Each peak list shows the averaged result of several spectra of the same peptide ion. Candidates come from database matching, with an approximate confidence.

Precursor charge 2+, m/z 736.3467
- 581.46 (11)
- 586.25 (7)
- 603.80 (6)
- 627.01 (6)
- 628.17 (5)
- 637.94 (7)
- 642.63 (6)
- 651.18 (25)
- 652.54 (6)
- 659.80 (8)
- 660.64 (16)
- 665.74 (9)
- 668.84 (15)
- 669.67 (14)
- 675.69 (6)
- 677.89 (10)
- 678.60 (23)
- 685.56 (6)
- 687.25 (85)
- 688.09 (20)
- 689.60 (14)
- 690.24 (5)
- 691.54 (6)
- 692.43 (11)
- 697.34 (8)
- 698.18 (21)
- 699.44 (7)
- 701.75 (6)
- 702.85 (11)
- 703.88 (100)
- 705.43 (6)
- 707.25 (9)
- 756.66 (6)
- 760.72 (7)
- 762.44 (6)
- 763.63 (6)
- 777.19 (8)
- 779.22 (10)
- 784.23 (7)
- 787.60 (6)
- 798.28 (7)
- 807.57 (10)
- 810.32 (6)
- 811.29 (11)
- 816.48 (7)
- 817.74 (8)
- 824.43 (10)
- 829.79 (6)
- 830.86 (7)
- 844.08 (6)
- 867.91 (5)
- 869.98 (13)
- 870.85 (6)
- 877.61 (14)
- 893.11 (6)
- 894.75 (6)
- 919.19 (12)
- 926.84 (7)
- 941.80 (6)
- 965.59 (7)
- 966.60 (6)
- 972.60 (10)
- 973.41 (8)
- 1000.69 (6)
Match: VLSGS[Phospho]MESNLLNK - 0.55 / VLS[Phospho]GSMESNLLNK - 0.45
Same sequence; the site is what is uncertain.
Annotation (first sequence): 784.23 is b_7, 687.25 is precursor-H3PO4^2+

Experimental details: Sample source (organism): Plasmodium falciparum. Note that fragmentation was by CID. Expect fragment mass errors of up to 0.5 m/z.